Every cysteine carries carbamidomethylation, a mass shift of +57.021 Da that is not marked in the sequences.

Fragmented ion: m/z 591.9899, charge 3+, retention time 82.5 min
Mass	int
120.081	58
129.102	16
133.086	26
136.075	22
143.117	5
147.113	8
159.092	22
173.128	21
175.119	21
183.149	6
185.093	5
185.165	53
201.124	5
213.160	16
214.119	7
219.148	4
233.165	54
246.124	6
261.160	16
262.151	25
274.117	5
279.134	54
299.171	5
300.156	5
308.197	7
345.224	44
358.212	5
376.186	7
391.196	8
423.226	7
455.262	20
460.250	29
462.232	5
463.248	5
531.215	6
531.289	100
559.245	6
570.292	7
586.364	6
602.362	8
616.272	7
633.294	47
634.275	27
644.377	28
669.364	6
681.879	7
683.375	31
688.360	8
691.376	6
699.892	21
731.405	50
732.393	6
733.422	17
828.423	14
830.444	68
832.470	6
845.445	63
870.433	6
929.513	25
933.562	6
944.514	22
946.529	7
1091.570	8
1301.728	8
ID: FIDPPLFVNSLADAVR
Assignment confidence: 0.99
Modified residues: none
Calculated mass: 1772.9461 Da
Precursor mass error: +1.0 ppm
Matched intensity: 61%
Bond coverage: 13 of 15
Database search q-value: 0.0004
What each peak is: F immonium at 120.081, int(SL-CO) at 173.128, y1 at 175.119, int(SL) at 201.124, int(VN) at 214.119, a2 at 233.165, b2 at 261.160, int(LAD) at 300.156, int(PPL) at 308.197, y3 at 345.224, int(PLF) at 358.212, b3 at 376.186, y8 2+ at 423.226, int(PPLF) at 455.262, y4 at 460.250, y5 at 531.289, b5 at 570.292, y6 at 644.377, b6 at 683.375, y13-NH3 2+ at 691.376, y13 2+ at 699.892, y7 at 731.405, y8-NH3 at 828.423, b7 at 830.444, y8 at 845.445, b8 at 929.513, y9 at 944.514, y12 at 1301.728

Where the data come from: Digestion enzyme: trypsin. Spectra from Q Exactive, fragmentation method HCD.